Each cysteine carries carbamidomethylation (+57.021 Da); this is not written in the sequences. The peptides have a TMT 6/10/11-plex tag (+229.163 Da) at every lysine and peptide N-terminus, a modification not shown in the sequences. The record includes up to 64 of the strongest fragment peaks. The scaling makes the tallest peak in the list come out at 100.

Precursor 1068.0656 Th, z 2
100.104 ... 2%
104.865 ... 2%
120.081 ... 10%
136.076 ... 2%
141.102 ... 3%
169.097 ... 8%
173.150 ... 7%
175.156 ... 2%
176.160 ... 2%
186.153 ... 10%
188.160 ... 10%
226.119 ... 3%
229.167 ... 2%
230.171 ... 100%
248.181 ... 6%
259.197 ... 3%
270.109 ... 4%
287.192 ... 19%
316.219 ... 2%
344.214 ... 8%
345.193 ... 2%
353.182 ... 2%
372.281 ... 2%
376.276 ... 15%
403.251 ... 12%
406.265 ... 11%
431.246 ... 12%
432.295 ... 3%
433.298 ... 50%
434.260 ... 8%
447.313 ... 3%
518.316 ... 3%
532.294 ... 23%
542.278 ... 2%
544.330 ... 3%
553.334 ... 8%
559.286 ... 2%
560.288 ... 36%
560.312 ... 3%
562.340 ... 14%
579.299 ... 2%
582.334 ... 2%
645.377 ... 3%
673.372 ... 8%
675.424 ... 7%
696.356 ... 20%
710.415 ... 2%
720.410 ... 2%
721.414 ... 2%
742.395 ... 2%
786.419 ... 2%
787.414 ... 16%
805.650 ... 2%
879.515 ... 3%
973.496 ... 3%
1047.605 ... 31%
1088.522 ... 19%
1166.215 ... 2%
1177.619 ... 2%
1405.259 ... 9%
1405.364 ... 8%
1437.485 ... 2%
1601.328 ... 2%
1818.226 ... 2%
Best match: GGSELNWDPAGFLEGK - almost certain, 99%
Mods: only the fixed ones | Chemical formula: C91[13C]8H149N21[15N]2O29 | Precursor mass error: +3.1 ppm | Matched intensity: 73% | Cleavages seen: 13 of 15 | Observed mass: 2134.117 Da | Peptide ends: one end was not made by the enzyme
Interpreted peaks: 376.276 (y1+), 433.298 (y2+), 562.340 (y3+), 675.424 (y4+), 879.515 (y6+), 1047.605 (y8+), 287.192 (b1+), 344.214 (b2+), 431.246 (b3+), 560.288 (b4+), 673.372 (b5+), 787.414 (b6+), 973.496 (b7+), 1088.522 (b8+), 544.330 (y3-H2O+), 542.278 (b4-H2O+), 259.197 (a1+), 316.219 (a2+), 403.251 (a3+), 532.294 (a4+), 645.377 (a5+), 141.102 (internal PA-CO), 169.097 (internal PA), 226.119 (internal PAG), 120.081 (immonium F), 230.171 (tag ion)

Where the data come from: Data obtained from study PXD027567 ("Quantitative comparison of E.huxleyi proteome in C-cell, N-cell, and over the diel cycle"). Source organism: Emiliania huxleyi. Digestion was done with trypsin. Tandem mass spectra were obtained on Q Exactive HF by means of HCD fragmentation.